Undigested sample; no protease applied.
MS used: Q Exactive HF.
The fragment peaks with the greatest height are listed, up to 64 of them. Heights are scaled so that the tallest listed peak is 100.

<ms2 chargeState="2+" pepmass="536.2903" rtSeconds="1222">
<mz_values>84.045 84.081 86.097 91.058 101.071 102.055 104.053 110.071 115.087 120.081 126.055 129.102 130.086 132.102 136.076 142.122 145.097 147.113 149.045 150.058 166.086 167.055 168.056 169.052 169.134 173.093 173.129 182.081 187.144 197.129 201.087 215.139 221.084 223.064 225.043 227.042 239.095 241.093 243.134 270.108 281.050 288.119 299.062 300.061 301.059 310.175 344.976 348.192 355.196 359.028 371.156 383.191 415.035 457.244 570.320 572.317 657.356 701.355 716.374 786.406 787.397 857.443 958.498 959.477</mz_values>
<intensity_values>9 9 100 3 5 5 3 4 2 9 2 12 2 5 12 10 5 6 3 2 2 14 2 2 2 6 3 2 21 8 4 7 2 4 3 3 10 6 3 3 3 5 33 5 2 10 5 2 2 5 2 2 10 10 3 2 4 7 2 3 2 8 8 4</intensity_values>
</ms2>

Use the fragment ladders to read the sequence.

The precursor at m/z 536.2903, charge 2+, has a neutral mass of 1070.566 Da.

With water plus a proton (19.018) as the starting point, the y ladder from the C-terminus reads:
y1 147.113: +128.095 = K
y2 310.175: +163.062 = Y
y3 457.244: +147.069 = F
y4 570.320: +113.076 = L/I
y5 657.356: +87.036 = S
y6 786.406: +129.050 = E
y7 857.443: +71.037 = A
y8 958.498: +101.055 = T
Last y ion to MH+: 113.08 = L/I

Match = ITAESIFYK, mass (calc.) = 1070.565 Da. Note that the steps do not separate L from I.

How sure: 99%
Fragment annotation: imm(E-H2O) = 84.045 | imm(K-NH3) = 84.081 | imm(L/I) = 86.097 | imm(E) = 102.055 | imm(F) = 120.081 | y1-H2O = 129.102 | y1-NH3 = 130.086 | imm(Y) = 136.076 | internal TA-CO = 145.097 | y1 = 147.113 | internal TA = 173.093 | a2 = 187.144 | b2-H2O = 197.129 | internal AE = 201.087 | b2 = 215.139 | internal AES-H2O = 270.108 | internal AES = 288.119 | y2 = 310.175 | internal SIF = 348.192 | y3 = 457.244 | y4 = 570.320 | y5 = 657.356 | y6 = 786.406 | y7 = 857.443 | y8 = 958.498